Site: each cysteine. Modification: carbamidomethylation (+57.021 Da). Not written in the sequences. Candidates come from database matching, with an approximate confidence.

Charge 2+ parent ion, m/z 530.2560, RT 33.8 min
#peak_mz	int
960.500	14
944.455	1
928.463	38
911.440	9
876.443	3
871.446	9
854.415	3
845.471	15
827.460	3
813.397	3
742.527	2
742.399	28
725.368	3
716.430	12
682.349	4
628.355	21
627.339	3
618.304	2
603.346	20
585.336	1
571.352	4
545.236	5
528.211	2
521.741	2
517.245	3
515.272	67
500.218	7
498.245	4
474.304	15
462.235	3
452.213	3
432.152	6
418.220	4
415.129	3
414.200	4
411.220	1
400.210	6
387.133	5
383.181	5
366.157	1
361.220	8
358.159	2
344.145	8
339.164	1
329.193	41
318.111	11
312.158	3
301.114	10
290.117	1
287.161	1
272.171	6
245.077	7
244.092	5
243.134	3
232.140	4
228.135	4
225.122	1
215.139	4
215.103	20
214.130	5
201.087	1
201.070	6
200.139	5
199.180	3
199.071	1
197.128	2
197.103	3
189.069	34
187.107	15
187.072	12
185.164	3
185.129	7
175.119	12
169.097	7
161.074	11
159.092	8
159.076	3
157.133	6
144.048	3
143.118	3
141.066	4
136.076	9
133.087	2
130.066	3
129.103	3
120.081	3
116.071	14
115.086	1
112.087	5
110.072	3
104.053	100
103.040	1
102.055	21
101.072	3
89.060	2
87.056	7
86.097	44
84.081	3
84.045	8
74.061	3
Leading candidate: MGENLWGRP
Est. probability: 99%
Alternative assignments: none close
Formula: C46H70N14O13S; Calculated monoisotopic mass: 1058.4967 Da; Precursor mass error: +0.7 ppm; Matched intensity: 65%; Protein's organism: Caulobacter vibrioides; Cleavage: one end was not made by the enzyme; Order not shown by the fragments: none
Explained peaks:
84.05  imm E-H2O
86.10  imm L/I
87.06  imm N
102.06  imm E
104.05  imm M
112.09  imm R-NH3
116.07  y1
159.08  internal-GE-CO
159.09  imm W
161.07  a2
187.07  internal-GE
189.07  b2
200.14  internal-NL-CO
214.13  internal-GR
228.14  internal-NL
244.09  internal-EN
272.17  y2
290.12  a3
301.11  internal-GEN
318.11  b3
329.19  y3
400.21  internal-WGR
414.20  internal-GENL
415.13  b4-NH3
432.15  b4
498.25  y4-NH3
515.27  y4
517.25  a5
521.74  precursor-NH3++
528.21  b5-NH3
545.24  b5
628.36  y5
725.37  y6-NH3
742.40  y6
854.42  y7-NH3
871.45  y7
911.44  y8-NH3
928.46  y8

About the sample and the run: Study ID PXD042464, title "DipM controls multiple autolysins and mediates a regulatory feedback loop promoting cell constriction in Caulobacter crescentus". Sample from Caulobacter vibrioides. Digested with trypsin. Data were collected with HCD fragmentation on Q Exactive Plus.